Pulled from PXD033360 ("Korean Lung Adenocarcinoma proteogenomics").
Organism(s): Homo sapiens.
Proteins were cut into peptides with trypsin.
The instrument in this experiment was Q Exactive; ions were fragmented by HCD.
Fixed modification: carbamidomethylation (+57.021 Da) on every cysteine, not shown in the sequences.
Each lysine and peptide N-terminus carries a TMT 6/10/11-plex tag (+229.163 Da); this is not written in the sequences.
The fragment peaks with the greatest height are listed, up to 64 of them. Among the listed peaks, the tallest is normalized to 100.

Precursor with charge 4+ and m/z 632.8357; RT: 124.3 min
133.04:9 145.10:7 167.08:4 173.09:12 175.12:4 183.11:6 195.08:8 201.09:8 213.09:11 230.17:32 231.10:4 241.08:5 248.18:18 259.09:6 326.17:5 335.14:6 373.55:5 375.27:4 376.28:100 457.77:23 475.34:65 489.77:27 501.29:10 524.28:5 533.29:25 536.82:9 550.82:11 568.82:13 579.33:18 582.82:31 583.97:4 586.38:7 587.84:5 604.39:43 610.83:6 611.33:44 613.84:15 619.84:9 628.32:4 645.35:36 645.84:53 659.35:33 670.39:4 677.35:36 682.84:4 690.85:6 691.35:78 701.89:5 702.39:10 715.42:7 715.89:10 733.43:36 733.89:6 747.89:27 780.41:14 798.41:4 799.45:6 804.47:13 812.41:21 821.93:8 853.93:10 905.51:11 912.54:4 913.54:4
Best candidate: KM(+15.99)EDSVGCLETAEEVK [99%]
Modified residues: oxidation on M2
Molecular formula: C98[13C]12H185N22[15N]3O37S2
Precursor mass error: +0.7 ppm
Matched intensity: 60%
Backbone bonds with an ion: 12 of 15
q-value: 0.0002
From protein: Myosin-9 (MYH9, P35579)
Species: Homo sapiens
Observed mass: 2527.314 Da
Order taken from the database: K1-D4
Fragment annotation: 376.28: y1, 475.34: y2, 604.39: y3, 733.43: y4, 804.47: y5, 905.51: y6, 489.77: b4 2+, 533.29: b5 2+, 582.82: b6 2+, 611.33: b7 2+, 691.35: b8 2+, 747.89: b9 2+, 812.41: b10 2+, 586.38: y3-H2O, 715.42: y4-H2O, 524.28: b5-H2O 2+, 853.93: b11-H2O 2+, 145.10: int(TA-CO), 173.09: int(TA), 201.09: int(AE), 213.09: int(ET-H2O), 231.10: int(ET), 241.08: int(EE-H2O), 259.09: int(EE), 133.04: C(cam) immonium, 230.17: cleaved tag